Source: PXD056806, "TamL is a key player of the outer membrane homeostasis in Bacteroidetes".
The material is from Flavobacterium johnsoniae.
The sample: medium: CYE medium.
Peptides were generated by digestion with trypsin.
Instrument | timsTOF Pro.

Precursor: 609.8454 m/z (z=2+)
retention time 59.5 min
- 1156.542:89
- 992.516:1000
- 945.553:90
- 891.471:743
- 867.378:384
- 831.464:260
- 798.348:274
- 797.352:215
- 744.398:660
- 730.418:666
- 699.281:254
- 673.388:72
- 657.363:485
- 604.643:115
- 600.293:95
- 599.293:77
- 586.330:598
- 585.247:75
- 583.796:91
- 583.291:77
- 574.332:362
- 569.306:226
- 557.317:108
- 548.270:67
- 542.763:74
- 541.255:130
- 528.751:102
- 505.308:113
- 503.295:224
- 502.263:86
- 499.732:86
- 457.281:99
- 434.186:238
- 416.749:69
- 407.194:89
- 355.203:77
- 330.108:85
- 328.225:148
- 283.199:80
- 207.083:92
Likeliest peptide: IITFSAPISNR
Probability: 99%
Mods: none | Chemical formula: C55H91N15O16 | Precursor mass error: -0.5 ppm | Explained intensity: 53% | Bond coverage: 6 of 10 | From protein: Putative tail fiber protein gp53-like C-terminal domain-containing protein (Fjoh_2057, A5FI81) | Location: 209-219 | Precursor neutral mass: 1217.676 Da | Order taken from the database: I8-R11
Annotated peaks:
y5	586.33
y6	657.36
y7	744.40
y8	891.47
y9	992.52
b3	328.23
b7	730.42
y5-NH3	569.31
b4-H2O	457.28
int(TFSA)	407.19
Looks chimeric with: HNFGENVSLTGVAGGTIR/3 at m/z 610.31, with y5 503.30, y6 574.33, b6 699.28, b7 798.35, y9 831.46, b11 1156.54